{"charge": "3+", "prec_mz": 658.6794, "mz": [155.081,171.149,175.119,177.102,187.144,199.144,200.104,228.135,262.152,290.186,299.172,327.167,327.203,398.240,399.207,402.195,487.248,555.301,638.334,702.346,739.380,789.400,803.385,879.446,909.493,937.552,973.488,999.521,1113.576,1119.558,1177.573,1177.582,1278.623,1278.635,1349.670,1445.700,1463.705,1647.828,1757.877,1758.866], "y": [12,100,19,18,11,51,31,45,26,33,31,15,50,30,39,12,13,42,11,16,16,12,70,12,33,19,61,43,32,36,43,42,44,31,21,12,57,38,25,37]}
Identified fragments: 175.119 y1 +R, 262.152 y2 +S, 399.207 y3 +H, 555.301 y5 +GV, 803.385 y7 +TM(+15.99), 402.195 y7²⁺, 973.488 y9 +GL, 487.248 y9²⁺, 1177.582 y11 +GF, 1278.623 y12 +T, 1349.670 y13 +A, 1463.705 y14 +N, 1647.828 y16 +AI, 199.144 b2 +VV, 327.203 b3 +Q, 398.240 b4 +A, 638.334 y6-CH4SO, 739.380 y7-CH4SO, 909.493 y9-CH4SO, 1113.576 y11-CH4SO, 1445.700 y14-H2O, 1757.877 y17-H2O, 1758.866 y17-NH3, 879.446 y17-H2O²⁺, 171.149 a2, 200.104 internal QA, 228.135 internal VQ, 299.172 internal VQA
Putative peptide: VVQAINATGFGLTM(+15.99)GVHSR
Estimated confidence: very high, 99%
Modified residues: oxidation on M14
Chemical formula: C85H140N26O26S
Monoisotopic mass: 1973.0153 Da
Precursor error: +0.6 ppm
Backbone bonds with an ion: 13 of 18
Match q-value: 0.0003
Measured neutral mass: 1973.016 Da
Order not fixed by the main ion series: G9-F10, G11-L12, T13-M14, G15-V16

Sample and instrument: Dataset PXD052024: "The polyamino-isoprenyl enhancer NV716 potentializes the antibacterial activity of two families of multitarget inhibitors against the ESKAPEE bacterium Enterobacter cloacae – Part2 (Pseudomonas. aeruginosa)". Species sampled: Pseudomonas aeruginosa BWHPSA046. The sample: strain: PAO1; material: total cell lysate; extract: streptavidin enrichment of desthiobiotin-clicked proteins. Peptides were generated by digestion with trypsin. Spectra were acquired on Q Exactive Plus. The peak lists were processed by MaxQuant, which moves fragments of known charge to their 1+ m/z.